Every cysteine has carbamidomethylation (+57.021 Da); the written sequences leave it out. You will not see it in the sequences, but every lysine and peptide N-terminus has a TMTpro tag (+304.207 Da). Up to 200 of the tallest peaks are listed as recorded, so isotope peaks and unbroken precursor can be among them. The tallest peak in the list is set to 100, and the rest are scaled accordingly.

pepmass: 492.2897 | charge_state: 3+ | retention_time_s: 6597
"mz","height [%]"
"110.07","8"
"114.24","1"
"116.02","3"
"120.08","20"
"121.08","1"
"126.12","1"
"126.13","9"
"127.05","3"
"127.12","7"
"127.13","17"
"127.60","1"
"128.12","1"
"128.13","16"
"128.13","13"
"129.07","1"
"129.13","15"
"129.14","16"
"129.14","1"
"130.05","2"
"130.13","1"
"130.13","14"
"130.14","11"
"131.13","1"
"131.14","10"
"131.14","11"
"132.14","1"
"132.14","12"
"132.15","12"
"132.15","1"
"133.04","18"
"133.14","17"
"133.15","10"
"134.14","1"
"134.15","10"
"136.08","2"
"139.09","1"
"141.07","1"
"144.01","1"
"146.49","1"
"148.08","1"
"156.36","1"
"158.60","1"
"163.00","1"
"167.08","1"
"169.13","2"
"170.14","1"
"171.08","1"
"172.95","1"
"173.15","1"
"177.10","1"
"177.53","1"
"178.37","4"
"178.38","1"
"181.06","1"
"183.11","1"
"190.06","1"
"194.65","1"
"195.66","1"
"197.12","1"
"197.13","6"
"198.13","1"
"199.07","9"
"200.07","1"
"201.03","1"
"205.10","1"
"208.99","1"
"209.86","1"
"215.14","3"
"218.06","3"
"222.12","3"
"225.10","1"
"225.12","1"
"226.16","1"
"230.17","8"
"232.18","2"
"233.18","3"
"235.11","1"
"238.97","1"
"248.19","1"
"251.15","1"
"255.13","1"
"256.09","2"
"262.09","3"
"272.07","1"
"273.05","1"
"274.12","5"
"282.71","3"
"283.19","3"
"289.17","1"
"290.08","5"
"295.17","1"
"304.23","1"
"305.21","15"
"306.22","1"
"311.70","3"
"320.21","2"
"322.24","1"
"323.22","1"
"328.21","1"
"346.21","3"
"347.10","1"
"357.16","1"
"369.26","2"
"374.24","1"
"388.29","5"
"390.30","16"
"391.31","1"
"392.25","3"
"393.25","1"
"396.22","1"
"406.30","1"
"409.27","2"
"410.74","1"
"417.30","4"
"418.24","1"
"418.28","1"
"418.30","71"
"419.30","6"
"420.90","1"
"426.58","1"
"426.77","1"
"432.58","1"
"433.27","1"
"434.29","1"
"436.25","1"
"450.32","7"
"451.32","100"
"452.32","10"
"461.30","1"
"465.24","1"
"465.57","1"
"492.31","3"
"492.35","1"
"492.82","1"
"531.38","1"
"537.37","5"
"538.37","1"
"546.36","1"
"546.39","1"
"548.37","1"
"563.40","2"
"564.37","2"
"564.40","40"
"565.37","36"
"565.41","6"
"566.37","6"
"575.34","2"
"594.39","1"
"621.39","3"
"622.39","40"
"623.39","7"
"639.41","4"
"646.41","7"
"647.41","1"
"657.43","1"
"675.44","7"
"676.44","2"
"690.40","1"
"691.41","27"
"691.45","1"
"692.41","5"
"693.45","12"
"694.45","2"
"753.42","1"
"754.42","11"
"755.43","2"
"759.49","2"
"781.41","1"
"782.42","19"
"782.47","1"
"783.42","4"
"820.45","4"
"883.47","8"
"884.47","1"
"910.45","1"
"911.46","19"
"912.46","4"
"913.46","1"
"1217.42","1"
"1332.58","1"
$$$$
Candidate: LFGCELK
Certainty: 99%
PTMs: only the fixed ones | Precursor mass error: -2.6 ppm | Backbone bonds with an ion: 6 of 6 | Neutral mass: 1473.847 Da | Specificity: one end was not made by the enzyme | Residues the ladder does not order: none
Fragment assignments:
Imm-F	120.08
Imm-F isotope	121.08
tag reporter	126.12
tag reporter	126.13
tag reporter	127.12
tag reporter	127.13
tag reporter	128.12
tag reporter	128.13
tag reporter	128.13
tag reporter	129.13
tag reporter	129.14
tag reporter	129.14
tag reporter	130.13
tag reporter	130.13
tag reporter	130.14
tag reporter	131.13
tag reporter	131.14
tag reporter	131.14
tag reporter	132.14
tag reporter	132.14
tag reporter	132.15
tag reporter	132.15
Imm-C(cam)	133.04
tag reporter	133.14
tag reporter	133.15
tag reporter	134.14
tag reporter	134.15
internal FG-CO	177.10
internal GC-CO	190.06
internal FG	205.10
internal GC	218.06
y1++	226.16
internal CE-CO	262.09
internal CE-H2O	272.07
y2++	282.71
internal CE	290.08
whole tag	305.21
whole tag isotope	306.22
internal GCE	347.10
a1	390.30
a1 isotope	391.31
y4-H2O++	418.24
b1	418.30
b1 isotope	419.30
y1-NH3	434.29
y1	451.32
y1 isotope	452.32
a2	537.37
a2 isotope	538.37
y2-H2O	546.39
y2	564.40
b2	565.37
y2 isotope	565.41
b2 isotope	566.37
a3	594.39
b3	622.39
b3 isotope	623.39
y3-H2O	675.44
y3-H2O isotope	676.44
y3	693.45
y3 isotope	694.45
a4	754.42
a4 isotope	755.43
b4	782.42
b4 isotope	783.42
a5	883.47
a5 isotope	884.47
b5	911.46
b5 isotope	912.46
b5 2nd isotope	913.46

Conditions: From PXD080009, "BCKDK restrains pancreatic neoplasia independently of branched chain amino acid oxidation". The sample was obtained from Mus musculus. Experimental condition: material: pancreas tissue; extract: phosphopeptide enrichment (Fe-NTA). For digestion, trypsin was used. For these measurements the instrument was Orbitrap Fusion Lumos and fragmentation was done by HCD.